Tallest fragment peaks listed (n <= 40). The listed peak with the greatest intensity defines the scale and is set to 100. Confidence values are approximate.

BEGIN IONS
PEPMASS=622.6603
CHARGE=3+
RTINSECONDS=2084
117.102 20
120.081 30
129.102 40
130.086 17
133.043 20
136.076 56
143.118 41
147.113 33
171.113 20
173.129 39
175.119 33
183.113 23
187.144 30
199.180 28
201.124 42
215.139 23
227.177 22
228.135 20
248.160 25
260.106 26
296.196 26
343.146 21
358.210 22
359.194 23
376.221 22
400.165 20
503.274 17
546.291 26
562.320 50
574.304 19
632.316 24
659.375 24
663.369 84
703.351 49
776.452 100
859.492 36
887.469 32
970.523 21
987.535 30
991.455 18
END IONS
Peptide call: VTLYDPMNGVLTSVQTK
Probability correct: 0.99
Precursor mass error: -0.7 ppm | Intensity explained: 59% | Residues the ladder does not order: V1-T2, L3-G9, S13-V14
Fragment matches: 776.452: y7, 663.369: y6, 136.076: Imm-Y, 562.320: y5, 201.124: b2, 129.102: y1-H2O, 173.129: a2, 147.113: y1, 187.144: internal-TL-CO, 296.196: b3-H2O, 248.160: y2, 183.113: b2-H2O, 359.194: y3-NH3, 215.139: internal-TL, 358.210: y3-H2O, 376.221: y3, 343.146: internal-PMN, 400.165: internal-PMNG, 228.135: internal-VQ, 991.455: b9, 130.086: y1-NH3
Apparently also in the isolation window: AVC(cam)MLSNTTAIAEAWAR (3+), giving 171.113: b2, 175.119: y1, 503.274: y4, 632.316: y5, 703.351: y6, 887.469: y8

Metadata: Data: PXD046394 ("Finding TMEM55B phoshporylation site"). Source species: Homo sapiens. The study asks how the lysosomal protein TMEM55B responds to oxidative stress, including its interactors, phosphorylation and ubiquitination. GFP-tagged wild-type TMEM55B was pulled down from U2OS cells treated with or without sodium arsenite, and the bound proteins were identified by mass spectrometry. Sample conditions: strain: U2OS; material: cells; genotype: TMEM55B wild type-GFP expression (adenovirus); extract: GFP pull-down, gel band, chymotrypsin digest. Mass spectrometer Orbitrap Fusion Lumos, fragmentation HCD.